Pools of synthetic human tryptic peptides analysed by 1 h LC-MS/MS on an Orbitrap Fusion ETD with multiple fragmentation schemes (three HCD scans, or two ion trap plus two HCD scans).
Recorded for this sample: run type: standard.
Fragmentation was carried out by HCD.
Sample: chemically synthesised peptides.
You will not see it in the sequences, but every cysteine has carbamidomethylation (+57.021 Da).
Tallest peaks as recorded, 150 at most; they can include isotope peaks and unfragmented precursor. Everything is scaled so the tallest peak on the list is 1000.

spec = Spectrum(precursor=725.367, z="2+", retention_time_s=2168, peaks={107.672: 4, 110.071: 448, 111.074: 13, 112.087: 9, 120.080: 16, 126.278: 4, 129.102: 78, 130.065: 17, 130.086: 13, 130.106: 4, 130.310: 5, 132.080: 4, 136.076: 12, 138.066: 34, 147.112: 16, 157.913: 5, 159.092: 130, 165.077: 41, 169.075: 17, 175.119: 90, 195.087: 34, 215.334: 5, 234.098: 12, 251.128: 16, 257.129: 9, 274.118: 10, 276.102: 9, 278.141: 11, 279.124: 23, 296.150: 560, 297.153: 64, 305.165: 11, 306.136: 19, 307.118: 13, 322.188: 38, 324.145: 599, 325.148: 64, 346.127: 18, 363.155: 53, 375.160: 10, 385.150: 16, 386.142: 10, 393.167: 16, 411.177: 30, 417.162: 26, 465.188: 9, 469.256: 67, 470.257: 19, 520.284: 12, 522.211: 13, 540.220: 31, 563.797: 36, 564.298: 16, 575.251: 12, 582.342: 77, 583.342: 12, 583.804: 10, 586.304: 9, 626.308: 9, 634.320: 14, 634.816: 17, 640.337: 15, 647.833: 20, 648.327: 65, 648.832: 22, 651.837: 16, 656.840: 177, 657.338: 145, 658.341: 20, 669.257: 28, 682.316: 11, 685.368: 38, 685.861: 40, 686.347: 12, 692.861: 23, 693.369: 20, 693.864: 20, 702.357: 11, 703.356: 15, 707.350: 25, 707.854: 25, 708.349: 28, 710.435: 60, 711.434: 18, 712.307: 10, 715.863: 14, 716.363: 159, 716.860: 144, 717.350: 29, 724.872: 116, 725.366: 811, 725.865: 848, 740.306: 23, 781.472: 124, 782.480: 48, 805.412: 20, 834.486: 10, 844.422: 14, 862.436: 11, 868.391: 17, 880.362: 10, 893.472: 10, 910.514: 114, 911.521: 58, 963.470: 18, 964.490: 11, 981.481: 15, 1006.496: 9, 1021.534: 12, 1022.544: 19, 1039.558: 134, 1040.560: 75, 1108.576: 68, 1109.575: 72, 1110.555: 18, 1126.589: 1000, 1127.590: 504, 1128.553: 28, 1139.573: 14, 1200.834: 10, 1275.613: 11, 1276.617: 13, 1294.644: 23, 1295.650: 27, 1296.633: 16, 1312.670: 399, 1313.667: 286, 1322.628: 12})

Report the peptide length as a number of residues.
11 residues.

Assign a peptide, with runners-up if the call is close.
{"HWSEEAKIFFR": 0.99}

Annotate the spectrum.
1126.589 y9, 725.865 precursor++ iso1, 725.366 precursor++, 324.145 b2, 296.150 a2, 1127.590 y9 iso1, 110.071 imm(H), 1312.670 y10, 1313.667 y10 iso1, 656.840 y10++, 716.363 precursor-H2O++, 657.338 y10++ iso1, 716.860 precursor-H2O++ iso1, 1039.558 y8, 159.092 imm(W), 781.472 y6, 910.514 y7, 175.119 y1, 582.342 y4, 1040.560 y8 iso1, 1109.575 y9-H2O iso1, 1108.576 y9-H2O, 469.256 y3, 648.327 y10-NH3++, 297.153 a2 iso1, 325.148 b2 iso1, 710.435 y5, 911.521 y7 iso1, 782.480 y6 iso1, 322.188 y2, 563.797 y9++, 540.220 b4, 411.177 b3, 669.257 b5, 1128.553 b9, 1295.650 y10-NH3, 417.162 SEEA internal, 740.306 b6, 648.832 y10-NH3++ iso1, 647.833 y10-H2O++, 306.136 b2-H2O, 470.257 y3 iso1, 711.434 y5 iso1, 963.470 b8-H2O, 346.127 SEE internal, 868.391 b7, 120.080 imm(F), 393.167 b3-H2O, 564.298 y9++ iso1, 981.481 b8, 111.074 imm(H) iso1, 1276.617 b10 iso1, 522.211 b4-H2O, 583.342 y4 iso1, 520.284 y8++, 1275.613 b10, 274.118 WS internal, 712.307 a6, 112.087 imm(R-NH3)

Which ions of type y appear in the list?
y1, y2, y3, y4, y5, y6, y7, y8, y9 and y10.

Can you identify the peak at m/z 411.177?
The annotation at m/z 411.177 is b3, which stands for the first 3 residues (HWS), charge 1+.

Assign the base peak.
The ion observed at m/z 1126.589 is y9. It represents the last 9 residues (SEEAKIFFR), charge 1+.

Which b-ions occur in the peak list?
b2, b3, b4, b5, b6, b7, b8, b9 and b10.